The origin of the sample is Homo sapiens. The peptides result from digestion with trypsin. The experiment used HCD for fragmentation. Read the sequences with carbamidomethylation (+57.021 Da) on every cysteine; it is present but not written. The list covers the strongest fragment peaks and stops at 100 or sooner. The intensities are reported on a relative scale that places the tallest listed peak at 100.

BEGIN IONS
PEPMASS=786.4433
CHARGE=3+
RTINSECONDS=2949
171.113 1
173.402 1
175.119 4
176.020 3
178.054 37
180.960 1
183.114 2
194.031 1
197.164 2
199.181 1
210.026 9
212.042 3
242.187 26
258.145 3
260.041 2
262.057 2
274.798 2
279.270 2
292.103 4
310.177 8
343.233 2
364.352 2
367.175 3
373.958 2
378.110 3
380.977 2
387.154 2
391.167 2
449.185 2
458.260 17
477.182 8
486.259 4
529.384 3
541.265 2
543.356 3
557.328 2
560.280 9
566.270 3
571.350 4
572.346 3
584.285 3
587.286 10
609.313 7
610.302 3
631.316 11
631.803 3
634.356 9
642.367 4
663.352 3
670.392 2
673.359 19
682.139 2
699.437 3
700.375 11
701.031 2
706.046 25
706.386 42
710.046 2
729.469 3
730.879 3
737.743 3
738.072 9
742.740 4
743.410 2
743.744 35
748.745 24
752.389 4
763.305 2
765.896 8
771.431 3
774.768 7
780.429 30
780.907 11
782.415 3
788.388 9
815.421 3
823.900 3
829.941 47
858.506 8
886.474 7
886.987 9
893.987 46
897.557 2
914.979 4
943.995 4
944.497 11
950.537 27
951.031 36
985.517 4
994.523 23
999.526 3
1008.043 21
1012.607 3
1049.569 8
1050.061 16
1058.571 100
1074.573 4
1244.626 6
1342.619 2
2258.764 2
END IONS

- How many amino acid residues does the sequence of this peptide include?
  The peptide has 20 residues.

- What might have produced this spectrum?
  - LKTDIKVVDRDSEEAEIIRK (very strong, 99%)

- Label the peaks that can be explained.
  b2 242.187
b3 343.233
b4 458.260
y4 529.384
b5 571.350
b11^2 642.367
y11^2 673.359
b6 699.437
y18^3 706.046
y18^3+i 706.386
y6 729.469
y12^2 730.879
y19^3 748.745
precursor-18^3 780.429
y14^2 829.941
y7 858.506
y15^2 893.987
b16^2 914.979
y16^2 950.537
y16^2+i 951.031
y17-17^2 999.526
y17^2 1008.043
b9 1012.607
y18-18^2 1049.569
y18-17^2 1050.061
y18^2 1058.571
y9 1074.573